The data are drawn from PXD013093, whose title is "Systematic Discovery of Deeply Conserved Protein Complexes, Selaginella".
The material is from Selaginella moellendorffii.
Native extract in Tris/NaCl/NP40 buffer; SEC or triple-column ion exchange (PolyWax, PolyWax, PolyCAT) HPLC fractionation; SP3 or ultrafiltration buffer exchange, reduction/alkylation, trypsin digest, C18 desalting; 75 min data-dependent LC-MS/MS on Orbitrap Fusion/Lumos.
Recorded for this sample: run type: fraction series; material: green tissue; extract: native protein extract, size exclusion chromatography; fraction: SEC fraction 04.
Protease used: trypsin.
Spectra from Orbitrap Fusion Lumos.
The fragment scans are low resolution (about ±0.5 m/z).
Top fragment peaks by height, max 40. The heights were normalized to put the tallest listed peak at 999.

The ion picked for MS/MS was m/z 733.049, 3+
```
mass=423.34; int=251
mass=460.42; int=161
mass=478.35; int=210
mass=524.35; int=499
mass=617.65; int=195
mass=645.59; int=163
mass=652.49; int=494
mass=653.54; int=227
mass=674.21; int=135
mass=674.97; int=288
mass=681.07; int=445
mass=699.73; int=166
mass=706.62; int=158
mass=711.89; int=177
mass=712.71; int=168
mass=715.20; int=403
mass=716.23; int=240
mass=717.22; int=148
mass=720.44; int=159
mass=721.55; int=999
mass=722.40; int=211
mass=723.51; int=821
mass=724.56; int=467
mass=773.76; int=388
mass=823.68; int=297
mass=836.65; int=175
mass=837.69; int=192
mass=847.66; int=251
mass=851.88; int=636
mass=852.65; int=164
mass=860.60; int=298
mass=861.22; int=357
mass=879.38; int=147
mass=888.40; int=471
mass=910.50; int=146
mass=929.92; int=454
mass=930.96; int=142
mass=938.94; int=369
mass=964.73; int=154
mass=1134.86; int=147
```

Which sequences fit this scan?
ASYGVGNVVSTVVQLAQTTM(+15.99)R
Reliability: confident

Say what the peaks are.
| m/z | ion |
|---|---|
| 423.34 | y3 |
| 460.42 | b5-H2O |
| 478.35 | b5 |
| 524.35 | y4 |
| 617.65 | b13++ |
| 652.49 | y5 |
| 653.54 | y5 13C |
| 723.51 | y6 |
| 724.56 | y6 13C |
| 773.76 | b16++ |
| 836.65 | y7 |
| 837.69 | b17++ |
| 847.66 | b9 |
| 860.60 | y16++ |
| 888.40 | b18++ |
| 938.94 | y18++ or b19++ |
| 964.73 | y8 |
| 1134.86 | b12 |

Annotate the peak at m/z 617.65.
The peak at m/z 617.65 is assigned to b13++, which represents the first 13 residues (ASYGVGNVVSTVV), charge 2+.

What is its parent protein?
Band 7 domain-containing protein (SELMODRAFT_270221, D8QNF6), residues 126 to 146; it is shared, with other genes numbering 1.

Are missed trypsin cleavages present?
It has none.

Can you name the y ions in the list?
y3, y4, y5, y6, y7, y8 and y16.